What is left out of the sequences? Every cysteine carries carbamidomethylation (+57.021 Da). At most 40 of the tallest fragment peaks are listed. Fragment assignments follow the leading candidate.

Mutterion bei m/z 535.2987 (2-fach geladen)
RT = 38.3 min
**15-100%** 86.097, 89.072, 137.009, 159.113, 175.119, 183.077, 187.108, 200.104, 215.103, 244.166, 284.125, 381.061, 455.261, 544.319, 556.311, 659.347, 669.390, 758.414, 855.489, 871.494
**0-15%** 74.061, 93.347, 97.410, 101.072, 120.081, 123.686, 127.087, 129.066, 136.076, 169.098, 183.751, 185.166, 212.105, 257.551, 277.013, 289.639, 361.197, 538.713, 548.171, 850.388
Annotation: 244.166 -> y_2 +PK | 455.261 -> y_4 +PN | 556.311 -> y_5 +T | 669.390 -> y_6 +I | 855.489 -> y_8 +SV | 215.103 -> b_2 +DV | 284.125 -> b_3-H2O | 187.108 -> a_2 | 212.105 -> int(PN) | 74.061 -> immonium T | 86.097 -> immonium L/I
Candidate: DVSVITPNPK
Confidence: near certain, 99%
Other candidates: none
Molecular formula: C47H80N12O16 | Precursor mass error: +1.2 ppm | Matched intensity: 47% | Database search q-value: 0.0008

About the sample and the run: Digestion of the proteins employed trypsin. The mass spectrometer used was Q Exactive, with HCD as the fragmentation method.